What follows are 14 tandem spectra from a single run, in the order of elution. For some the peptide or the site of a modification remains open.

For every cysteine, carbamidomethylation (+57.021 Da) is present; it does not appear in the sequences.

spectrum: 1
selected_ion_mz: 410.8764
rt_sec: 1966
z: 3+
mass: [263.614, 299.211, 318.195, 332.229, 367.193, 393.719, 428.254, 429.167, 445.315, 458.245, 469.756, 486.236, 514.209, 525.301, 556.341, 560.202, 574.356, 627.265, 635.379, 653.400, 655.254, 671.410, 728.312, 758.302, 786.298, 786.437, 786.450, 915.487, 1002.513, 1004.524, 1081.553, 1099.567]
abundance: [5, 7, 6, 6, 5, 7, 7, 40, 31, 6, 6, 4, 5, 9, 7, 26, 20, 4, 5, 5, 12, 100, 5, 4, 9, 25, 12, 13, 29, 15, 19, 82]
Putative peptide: MPSEDPELGKK (0.99)
PTMs: none; Theoretical neutral mass: 1229.5962 Da; Intensity explained: 80%
Interpreted peaks:
671.41 y6
1099.57 y10
445.32 y4
1002.51 y9
560.20 b5
786.44 y7
574.36 y5
1081.55 y10-H2O
915.49 y8
655.25 int. PSEDPE
525.30 int. PELGK
786.30 b7
428.25 int. ELGK
556.34 y5-H2O
299.21 int. LGK
393.72 y7^2
332.23 y3
458.25 y8^2
653.40 y6-H2O
367.19 y10^3
758.30 a7

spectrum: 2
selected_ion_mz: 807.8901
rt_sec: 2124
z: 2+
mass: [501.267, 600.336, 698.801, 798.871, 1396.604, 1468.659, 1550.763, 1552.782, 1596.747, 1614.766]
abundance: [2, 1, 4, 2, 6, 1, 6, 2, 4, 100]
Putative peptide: IGDHM[Oxidation]DIGMKPADAK (0.35); IGDHMDIGM[Oxidation]KPADAK (0.25); something unlisted (0.40)
Too few site-determining ions to place the modification firmly.
Interpreted peaks (top candidate):
1614.77 precursor
501.27 y5
798.87 precursor-H2O^2
1468.66 b14

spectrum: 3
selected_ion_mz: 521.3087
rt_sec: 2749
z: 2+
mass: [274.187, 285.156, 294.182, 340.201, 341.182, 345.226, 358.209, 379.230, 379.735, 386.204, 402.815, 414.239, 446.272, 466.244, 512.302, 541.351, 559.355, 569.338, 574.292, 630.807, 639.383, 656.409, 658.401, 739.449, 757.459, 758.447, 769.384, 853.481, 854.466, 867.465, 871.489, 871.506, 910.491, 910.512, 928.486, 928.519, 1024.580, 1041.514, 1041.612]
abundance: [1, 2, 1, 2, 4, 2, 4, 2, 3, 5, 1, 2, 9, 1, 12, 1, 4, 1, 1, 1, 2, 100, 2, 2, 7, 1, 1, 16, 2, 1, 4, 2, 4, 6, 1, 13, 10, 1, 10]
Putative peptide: LGNTPITAVR (0.99)
PTMs: none; Theoretical neutral mass: 1040.5978 Da; Intensity explained: 82%
Interpreted peaks:
656.41 y6
853.48 y8-H2O
928.52 y9
512.30 precursor-H2O^2
1041.61 precursor
446.27 y4
757.46 y7
910.51 y9-H2O
386.20 b4
559.36 y5
358.21 a4
345.23 y3
871.51 y8
639.38 y6-NH3
739.45 y7-H2O
854.47 y8-NH3
285.16 b3
379.23 y7^2
274.19 y2
541.35 y5-H2O

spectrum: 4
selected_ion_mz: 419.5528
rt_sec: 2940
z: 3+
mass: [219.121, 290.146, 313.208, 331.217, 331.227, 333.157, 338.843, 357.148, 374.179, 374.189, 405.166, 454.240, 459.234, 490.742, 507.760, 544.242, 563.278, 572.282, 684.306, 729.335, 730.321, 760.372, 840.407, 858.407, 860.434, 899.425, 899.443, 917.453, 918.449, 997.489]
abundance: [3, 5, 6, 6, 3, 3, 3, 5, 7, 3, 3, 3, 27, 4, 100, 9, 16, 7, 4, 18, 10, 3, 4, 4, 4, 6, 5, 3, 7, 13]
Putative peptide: LEPGIWDDRR (0.99)
PTMs: none; Theoretical neutral mass: 1255.6309 Da; Intensity explained: 80%
Interpreted peaks:
507.76 y8^2
459.23 y7^2
729.34 y5-H2O
563.28 y9-H2O^2
997.49 y8-NH3
730.32 y5-NH3
544.24 y4-NH3
374.18 y5^2
572.28 y9^2
313.21 y2-H2O
331.22 y2
899.44 y7-H2O
860.43 y6
338.84 y8^3
917.45 y7

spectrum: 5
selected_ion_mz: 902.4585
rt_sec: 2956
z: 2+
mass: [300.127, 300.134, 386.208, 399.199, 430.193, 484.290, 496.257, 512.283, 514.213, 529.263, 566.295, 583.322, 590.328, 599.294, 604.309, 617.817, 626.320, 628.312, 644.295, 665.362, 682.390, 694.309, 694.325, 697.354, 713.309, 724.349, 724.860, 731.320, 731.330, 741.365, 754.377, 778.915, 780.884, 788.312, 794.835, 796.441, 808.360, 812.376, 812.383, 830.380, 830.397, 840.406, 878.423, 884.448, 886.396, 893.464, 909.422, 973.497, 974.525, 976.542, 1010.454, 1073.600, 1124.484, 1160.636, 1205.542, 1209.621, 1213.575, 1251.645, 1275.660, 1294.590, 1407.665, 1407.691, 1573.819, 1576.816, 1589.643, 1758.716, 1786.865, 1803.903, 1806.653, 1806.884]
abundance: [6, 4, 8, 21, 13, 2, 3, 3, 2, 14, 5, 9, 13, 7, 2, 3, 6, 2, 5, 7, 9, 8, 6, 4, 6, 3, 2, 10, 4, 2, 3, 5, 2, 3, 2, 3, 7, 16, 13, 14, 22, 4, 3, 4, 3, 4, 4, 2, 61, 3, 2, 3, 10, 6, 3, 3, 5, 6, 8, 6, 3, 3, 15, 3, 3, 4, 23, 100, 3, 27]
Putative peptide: TEQAVDSVPSTVSVQTR (0.90)
PTMs: none; Theoretical neutral mass: 1802.9010 Da; Intensity explained: 35%
Interpreted peaks:
974.53 y9
830.40 b8
812.38 b8-H2O
1573.82 y15
529.26 b5
590.33 y5
430.19 b4
731.32 b7
1275.66 y12
386.21 y3-H2O
713.31 b7-H2O
1160.64 y11
644.30 b6
909.42 b9-H2O
893.46 precursor-H2O^2
1073.60 y10

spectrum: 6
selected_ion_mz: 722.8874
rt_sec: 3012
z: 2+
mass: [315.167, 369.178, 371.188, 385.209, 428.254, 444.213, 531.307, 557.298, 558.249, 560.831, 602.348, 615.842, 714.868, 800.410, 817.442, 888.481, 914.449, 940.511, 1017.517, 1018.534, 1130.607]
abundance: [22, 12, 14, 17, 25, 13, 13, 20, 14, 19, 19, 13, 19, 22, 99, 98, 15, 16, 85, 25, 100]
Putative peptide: SQVIEAQSAIEAAK (0.90)
PTMs: none; Theoretical neutral mass: 1443.7569 Da; Intensity explained: 79%
Interpreted peaks:
1130.61 y11
817.44 y8
888.48 y9
1017.52 y10
428.25 b4
315.17 b3
800.41 y8-NH3
557.30 b5
602.35 y6
385.21 int. AIEA
914.45 b9
531.31 y5

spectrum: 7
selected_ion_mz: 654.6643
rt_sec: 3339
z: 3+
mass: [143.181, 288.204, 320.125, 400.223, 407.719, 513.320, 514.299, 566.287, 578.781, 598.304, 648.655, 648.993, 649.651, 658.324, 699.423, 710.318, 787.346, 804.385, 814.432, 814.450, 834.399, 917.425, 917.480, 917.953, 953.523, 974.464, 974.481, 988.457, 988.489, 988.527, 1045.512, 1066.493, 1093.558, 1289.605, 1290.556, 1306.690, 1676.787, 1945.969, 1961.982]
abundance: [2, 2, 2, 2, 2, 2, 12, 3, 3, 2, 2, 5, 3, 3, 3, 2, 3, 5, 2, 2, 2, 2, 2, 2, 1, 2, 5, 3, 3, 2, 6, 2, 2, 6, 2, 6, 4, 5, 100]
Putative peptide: KGVDFQEIACDGKPELR (0.99)
PTMs: only the fixed ones; Theoretical neutral mass: 1960.9677 Da; Intensity explained: 69%
Interpreted peaks:
1961.98 precursor
514.30 y4
1045.51 y9
648.99 precursor-NH3^3
804.39 b7
658.32 b6-NH3
699.42 y6
814.45 y7
988.53 b9
400.22 b4
974.46 y8
917.48 b8
407.72 y7^2
288.20 y2
648.66 precursor-H2O^3

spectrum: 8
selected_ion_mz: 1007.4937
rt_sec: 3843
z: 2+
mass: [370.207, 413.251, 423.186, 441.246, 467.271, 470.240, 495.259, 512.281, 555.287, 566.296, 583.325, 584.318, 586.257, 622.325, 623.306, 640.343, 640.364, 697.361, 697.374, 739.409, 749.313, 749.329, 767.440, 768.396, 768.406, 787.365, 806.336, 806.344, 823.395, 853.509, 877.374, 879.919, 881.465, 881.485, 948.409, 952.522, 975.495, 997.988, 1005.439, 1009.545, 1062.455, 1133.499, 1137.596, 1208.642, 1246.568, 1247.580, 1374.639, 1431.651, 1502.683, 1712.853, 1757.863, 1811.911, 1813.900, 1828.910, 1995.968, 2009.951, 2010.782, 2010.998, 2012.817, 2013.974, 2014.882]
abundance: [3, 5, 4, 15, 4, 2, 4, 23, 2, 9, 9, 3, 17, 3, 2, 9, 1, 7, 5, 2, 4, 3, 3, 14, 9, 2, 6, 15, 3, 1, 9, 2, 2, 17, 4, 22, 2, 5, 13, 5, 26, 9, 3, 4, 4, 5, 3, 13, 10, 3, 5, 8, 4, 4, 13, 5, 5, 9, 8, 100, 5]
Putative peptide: NAALAAAGGALAGGAAGYYM[Oxidation]EK (0.99)
PTMs: oxidation on M20; Theoretical neutral mass: 2012.9626 Da; Intensity explained: 76%
Interpreted peaks:
2013.97 precursor
1062.46 y10
512.28 b6
952.52 b12
881.49 b11
586.26 y4
441.25 b5
768.40 b10
1005.44 y9
1431.65 y15
1502.68 y16
640.34 b8
566.30 b7-NH3
1133.50 y11
877.37 y7
583.33 b7
697.36 b9
806.34 y6
1757.86 y19
413.25 a5
1247.58 y12+i
1009.55 b13
749.31 y5
423.19 y3
1208.64 b16
1828.91 y20
495.26 b6-NH3
948.41 y8
1246.57 y12
1374.64 y14
370.21 b4
622.33 b8-H2O
1137.60 b15
623.31 b8-NH3
975.50 precursor-CH4SO^2
787.37 y17^2

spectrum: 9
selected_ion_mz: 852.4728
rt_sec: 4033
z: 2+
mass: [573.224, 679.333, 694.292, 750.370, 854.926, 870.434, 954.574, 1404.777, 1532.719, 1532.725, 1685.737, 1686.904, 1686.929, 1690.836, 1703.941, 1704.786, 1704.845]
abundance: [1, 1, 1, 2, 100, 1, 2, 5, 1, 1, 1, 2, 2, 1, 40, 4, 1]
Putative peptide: WLHNQAPGITGLIQR (0.60); something unlisted (0.40)
Interpreted peaks:
1703.94 precursor
1404.78 y13
954.57 y9
750.37 b6
679.33 b5

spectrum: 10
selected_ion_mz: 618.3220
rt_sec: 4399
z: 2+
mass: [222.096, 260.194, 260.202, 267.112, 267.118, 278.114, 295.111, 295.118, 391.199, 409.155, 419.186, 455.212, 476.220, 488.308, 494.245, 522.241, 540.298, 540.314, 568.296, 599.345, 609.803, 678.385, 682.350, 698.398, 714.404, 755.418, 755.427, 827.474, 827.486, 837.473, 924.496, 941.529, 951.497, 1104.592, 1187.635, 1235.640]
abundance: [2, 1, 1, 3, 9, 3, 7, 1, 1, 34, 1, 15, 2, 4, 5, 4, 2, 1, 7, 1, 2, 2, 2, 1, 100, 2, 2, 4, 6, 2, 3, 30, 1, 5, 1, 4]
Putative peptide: MYNIPELDIK (0.99)
PTMs: none; Theoretical neutral mass: 1234.6268 Da; Intensity explained: 89%
Interpreted peaks:
714.40 y6
409.16 b3
941.53 y8
455.21 int. PELD
267.12 a2
568.30 int. PELDI
295.11 b2
827.49 y7
1104.59 y9
494.25 a4
522.24 b4
1235.64 precursor
488.31 y4
924.50 y8-NH3
278.11 int. YN
609.80 precursor-NH3^2
391.20 int. YNI
599.35 y5-H2O
260.19 y2

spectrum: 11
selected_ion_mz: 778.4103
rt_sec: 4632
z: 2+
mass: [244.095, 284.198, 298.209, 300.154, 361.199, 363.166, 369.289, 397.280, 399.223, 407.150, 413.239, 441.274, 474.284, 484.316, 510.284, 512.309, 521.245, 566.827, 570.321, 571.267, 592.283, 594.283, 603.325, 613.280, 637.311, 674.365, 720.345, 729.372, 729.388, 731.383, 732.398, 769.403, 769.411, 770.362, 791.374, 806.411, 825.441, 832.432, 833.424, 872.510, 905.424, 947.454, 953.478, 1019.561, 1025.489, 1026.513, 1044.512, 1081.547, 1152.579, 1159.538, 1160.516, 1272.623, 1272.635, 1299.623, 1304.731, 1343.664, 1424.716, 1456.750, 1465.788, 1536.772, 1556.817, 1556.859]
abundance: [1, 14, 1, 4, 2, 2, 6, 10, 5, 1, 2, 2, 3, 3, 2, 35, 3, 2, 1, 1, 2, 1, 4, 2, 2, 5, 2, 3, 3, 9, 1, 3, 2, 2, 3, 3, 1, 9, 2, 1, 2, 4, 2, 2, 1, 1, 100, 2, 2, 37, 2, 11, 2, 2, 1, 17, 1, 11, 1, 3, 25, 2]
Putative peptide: VLALDPDTGAEIWR (0.99)
PTMs: none; Theoretical neutral mass: 1554.8042 Da; Intensity explained: 74%
Interpreted peaks:
1044.51 y9
1159.54 y10
512.31 b5
1343.66 y12
284.20 b3
1272.62 y11
1456.75 y13
397.28 b4
731.38 y6
832.43 y7
369.29 a4
674.37 y5
603.33 y4
300.15 int. ALD
947.45 y8
484.32 a5
474.28 y3
769.40 precursor-H2O^2
413.24 int. LALD
361.20 y2
825.44 b8
571.27 y10-H2O^2
1026.51 y9-H2O

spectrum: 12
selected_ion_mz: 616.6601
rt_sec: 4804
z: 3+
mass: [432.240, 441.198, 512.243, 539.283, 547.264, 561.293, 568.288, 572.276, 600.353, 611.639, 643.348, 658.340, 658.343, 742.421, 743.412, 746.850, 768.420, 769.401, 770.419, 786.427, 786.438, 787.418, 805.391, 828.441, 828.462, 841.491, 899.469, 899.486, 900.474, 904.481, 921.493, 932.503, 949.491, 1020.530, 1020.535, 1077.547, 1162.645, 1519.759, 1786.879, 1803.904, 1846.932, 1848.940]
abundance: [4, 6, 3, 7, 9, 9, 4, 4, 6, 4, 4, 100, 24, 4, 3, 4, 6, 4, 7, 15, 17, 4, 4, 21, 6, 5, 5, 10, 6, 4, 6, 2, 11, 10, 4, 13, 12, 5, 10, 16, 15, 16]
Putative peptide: KPLFNWYAGLPEVDAK (0.99)
PTMs: none; Theoretical neutral mass: 1846.9618 Da; Intensity explained: 54%
Interpreted peaks:
658.34 y6
828.44 y8
786.43 b6
1077.55 b9
949.49 b7
899.49 y9
1020.53 b8
561.29 y5
539.28 b9^2
441.20 int. PEVD
921.49 a7
600.35 b5
768.42 b6-H2O
432.24 y4
769.40 b6-NH3
746.85 y13-NH3^2

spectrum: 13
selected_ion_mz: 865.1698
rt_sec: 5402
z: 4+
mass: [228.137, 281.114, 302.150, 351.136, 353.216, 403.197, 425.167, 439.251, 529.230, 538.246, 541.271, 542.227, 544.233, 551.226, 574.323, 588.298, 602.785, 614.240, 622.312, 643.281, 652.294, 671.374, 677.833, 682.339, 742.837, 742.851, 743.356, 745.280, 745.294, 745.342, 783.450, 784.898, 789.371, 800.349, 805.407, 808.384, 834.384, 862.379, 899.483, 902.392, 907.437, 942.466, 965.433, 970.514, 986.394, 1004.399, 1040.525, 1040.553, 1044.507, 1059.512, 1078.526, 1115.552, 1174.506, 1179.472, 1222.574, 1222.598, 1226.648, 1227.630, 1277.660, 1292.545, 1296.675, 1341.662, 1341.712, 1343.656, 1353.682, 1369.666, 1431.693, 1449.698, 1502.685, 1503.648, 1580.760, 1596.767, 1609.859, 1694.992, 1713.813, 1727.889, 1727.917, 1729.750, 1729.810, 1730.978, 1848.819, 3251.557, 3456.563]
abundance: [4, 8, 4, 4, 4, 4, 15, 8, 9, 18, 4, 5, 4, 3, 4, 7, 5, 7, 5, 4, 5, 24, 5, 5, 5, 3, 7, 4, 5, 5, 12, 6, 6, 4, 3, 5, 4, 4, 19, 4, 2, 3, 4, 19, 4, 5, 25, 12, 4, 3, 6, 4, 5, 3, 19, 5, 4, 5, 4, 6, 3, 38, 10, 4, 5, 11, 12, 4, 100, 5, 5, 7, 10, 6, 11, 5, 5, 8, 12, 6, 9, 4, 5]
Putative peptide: SADPQDMSTALGWSTSNVVNVAGQAADLPDAAVAK (0.90)
PTMs: none; Theoretical neutral mass: 3456.6467 Da; Intensity explained: 21%
Interpreted peaks:
1040.53 y22-H2O^2
671.37 y7
899.48 y9
970.51 y10
1609.86 y17
1848.82 b18
614.24 b6
1174.51 b12
1004.40 b10
1227.63 y25^2
745.28 b7
1226.65 y13
574.32 y6
986.39 b10-H2O

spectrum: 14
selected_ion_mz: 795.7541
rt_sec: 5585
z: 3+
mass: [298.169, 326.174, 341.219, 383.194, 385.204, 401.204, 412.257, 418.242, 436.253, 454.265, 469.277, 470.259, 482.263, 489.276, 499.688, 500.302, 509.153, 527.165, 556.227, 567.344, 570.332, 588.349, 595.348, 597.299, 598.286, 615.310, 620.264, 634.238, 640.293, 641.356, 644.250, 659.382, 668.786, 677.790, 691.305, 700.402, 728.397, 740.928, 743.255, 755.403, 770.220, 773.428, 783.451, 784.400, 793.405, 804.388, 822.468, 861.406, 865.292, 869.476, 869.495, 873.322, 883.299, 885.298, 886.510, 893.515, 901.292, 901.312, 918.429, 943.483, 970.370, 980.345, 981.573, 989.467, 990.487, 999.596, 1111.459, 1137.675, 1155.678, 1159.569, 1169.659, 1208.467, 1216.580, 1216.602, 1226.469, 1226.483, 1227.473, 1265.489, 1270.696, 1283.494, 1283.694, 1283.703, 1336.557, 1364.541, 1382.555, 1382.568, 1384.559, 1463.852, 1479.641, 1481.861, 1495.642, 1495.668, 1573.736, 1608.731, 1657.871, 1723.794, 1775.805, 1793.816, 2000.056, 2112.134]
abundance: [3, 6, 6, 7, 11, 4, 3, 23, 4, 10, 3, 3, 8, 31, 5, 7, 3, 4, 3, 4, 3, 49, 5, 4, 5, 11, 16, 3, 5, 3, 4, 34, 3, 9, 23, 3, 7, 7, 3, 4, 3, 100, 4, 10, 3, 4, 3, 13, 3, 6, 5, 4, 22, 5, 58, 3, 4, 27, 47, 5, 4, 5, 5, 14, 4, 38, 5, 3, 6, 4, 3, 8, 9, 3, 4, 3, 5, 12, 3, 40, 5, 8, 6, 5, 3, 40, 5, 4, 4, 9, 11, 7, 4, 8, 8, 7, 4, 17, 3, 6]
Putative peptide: NSAITGAITGGLLGGLAGGLASDENR (0.99)
PTMs: none; Theoretical neutral mass: 2384.2296 Da; Intensity explained: 18%
Interpreted peaks:
918.43 y9
691.31 y6
620.26 y5
989.47 y10
861.41 y8
615.31 b7
1657.87 y18
728.40 b8
598.29 b7-NH3
943.48 b11
1283.69 b15
597.30 b7-H2O
804.39 y7
1159.57 y12
2000.06 y22
1216.60 y13
1169.66 b13
700.40 a8

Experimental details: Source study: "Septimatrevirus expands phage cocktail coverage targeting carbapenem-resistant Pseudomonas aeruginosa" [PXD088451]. Septimatrevirus and Pbunavirus phages were isolated and characterized for host range against carbapenem-resistant Pseudomonas aeruginosa, cytotoxicity and cocktail stability. Proteomics was used to characterize a purified phage preparation (virion proteins); a single run is deposited. Proteins extracted in SDT buffer at 95°C, FASP digestion with trypsin, peptides extracted with formic acid/acetonitrile into PEG-preloaded vials; nanoLC (RSLC, 2-column, 108 min) DDA on timsTOF HT. Protease for the digest: trypsin. These spectra were measured on timsTOF HT.